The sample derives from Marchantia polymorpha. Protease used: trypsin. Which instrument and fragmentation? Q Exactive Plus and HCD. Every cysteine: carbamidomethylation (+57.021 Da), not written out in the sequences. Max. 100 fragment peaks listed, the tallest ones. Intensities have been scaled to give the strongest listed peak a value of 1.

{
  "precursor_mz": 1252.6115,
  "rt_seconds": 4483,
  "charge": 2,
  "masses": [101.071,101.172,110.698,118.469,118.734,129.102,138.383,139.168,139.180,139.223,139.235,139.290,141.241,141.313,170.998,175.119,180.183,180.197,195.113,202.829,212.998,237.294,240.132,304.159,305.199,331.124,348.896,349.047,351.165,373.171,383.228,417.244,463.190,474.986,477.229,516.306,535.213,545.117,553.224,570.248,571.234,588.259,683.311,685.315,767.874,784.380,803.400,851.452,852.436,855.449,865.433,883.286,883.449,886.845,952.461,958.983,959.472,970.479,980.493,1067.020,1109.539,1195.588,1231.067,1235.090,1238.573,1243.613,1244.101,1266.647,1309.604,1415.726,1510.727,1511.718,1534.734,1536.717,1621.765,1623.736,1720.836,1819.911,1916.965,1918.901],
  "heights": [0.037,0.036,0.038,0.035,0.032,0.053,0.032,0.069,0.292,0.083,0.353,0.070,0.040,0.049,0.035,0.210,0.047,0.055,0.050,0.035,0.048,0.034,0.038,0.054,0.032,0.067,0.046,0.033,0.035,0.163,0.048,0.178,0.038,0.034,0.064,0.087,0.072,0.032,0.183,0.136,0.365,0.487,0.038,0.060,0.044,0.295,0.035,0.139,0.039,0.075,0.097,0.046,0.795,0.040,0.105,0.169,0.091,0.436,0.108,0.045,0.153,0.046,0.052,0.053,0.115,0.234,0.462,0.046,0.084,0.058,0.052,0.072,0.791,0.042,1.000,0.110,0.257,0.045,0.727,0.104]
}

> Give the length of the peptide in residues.
Residue count: 22.

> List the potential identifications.
KEDSQPVVSPQAEEESTFVLER
Confidence: secure

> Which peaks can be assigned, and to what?
y1 = 175.119; y2 = 304.159; y3 = 417.244; y4 = 516.306; y7 = 851.452; y8 = 980.493; y9 = 1109.539; y10 = 1238.573; y11 = 1309.604; y13 = 1534.734; y13 2+ = 767.874; y14 = 1621.765; y15 = 1720.836; y16 = 1819.911; y17 = 1916.965; y17 2+ = 958.983; b3 = 373.171; b5 = 588.259; b6 = 685.315; b7 = 784.380; b8 = 883.449; b9 = 970.479; b11 = 1195.588; b12 = 1266.647; b2-H2O = 240.132; b5-H2O = 570.248; b5-NH3 = 571.234; b8-H2O = 865.433; b9-H2O = 952.461; a8 = 855.449; parent-H2O 2+ = 1243.613; parent-NH3 2+ = 1244.101; internal-DSQ = 331.124; internal-PVVS = 383.228; Imm-Q = 101.071

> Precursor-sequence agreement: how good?
The calculated m/z equals 1252.6112; accordingly, the error equals +0.2 ppm.

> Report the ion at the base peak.
The peak at m/z 1621.765 is y14: the last 14 residues (SPQAEEESTFVLER), charge 1+.

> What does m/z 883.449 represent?
At m/z 883.449: b8, corresponding to the first 8 residues (KEDSQPVV), charge 1+.

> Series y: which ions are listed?
y1, y2, y3, y4, y7, y8, y9, y10, y11, y13, y14, y15, y16 and y17.